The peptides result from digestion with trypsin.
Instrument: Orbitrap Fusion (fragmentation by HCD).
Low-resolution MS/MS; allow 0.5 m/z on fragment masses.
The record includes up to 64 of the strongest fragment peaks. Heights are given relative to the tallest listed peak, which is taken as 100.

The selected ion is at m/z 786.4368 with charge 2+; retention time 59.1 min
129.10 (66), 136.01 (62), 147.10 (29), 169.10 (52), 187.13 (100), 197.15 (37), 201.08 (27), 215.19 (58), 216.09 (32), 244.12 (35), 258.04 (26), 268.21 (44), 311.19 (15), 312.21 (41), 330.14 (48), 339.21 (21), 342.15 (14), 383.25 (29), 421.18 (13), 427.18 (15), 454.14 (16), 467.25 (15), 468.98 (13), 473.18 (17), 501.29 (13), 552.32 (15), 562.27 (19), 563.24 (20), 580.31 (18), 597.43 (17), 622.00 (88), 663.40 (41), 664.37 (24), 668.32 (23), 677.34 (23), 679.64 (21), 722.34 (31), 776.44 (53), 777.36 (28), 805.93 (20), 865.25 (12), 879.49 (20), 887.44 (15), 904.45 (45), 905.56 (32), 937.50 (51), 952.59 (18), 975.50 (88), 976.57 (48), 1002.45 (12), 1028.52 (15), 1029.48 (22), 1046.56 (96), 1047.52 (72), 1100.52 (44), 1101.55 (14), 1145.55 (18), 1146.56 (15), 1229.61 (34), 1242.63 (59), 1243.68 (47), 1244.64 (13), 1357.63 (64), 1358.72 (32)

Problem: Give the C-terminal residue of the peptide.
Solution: That is lysine (K).

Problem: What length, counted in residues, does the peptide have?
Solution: Its length is 16 residues.

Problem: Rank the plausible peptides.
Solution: TLDPVAAQLTSSVAAK (99%)

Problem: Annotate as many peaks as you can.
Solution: {"187.13": "a2+", "1046.56": "y11+", "622.00": "y13++", "975.50": "y10+", "1047.52": "y11+ iso1", "129.10": "y1-H2O+", "1357.63": "y14+", "1242.63": "y13+", "215.19": "b2+", "776.44": "y8+", "976.57": "y10+ iso1", "330.14": "b3+", "1243.68": "y13+ iso1", "904.45": "y9+", "663.40": "y7+", "312.21": "b3-H2O+", "197.15": "b2-H2O+", "905.56": "y9+ iso1", "1358.72": "y14+ iso1", "147.10": "y1+", "201.08": "y2-NH3+", "668.32": "b7+", "1029.48": "y11-NH3+", "679.64": "y14++", "562.27": "y6+", "1145.55": "y12+", "580.31": "b6-NH3+", "597.43": "b6+", "887.44": "y9-NH3+", "1028.52": "y11-H2O+", "427.18": "b4+", "1146.56": "y12+ iso1"}

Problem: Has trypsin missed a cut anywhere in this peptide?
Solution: No missed cleavages.

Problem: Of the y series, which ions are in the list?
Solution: y1, y6, y7, y8, y9, y10, y11, y12, y13 and y14.

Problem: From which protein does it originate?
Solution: Enhancer of mRNA-decapping protein 4 (edc4, Q7ZXT3), residues 1048 to 1063; number of other genes with the same peptide: 1.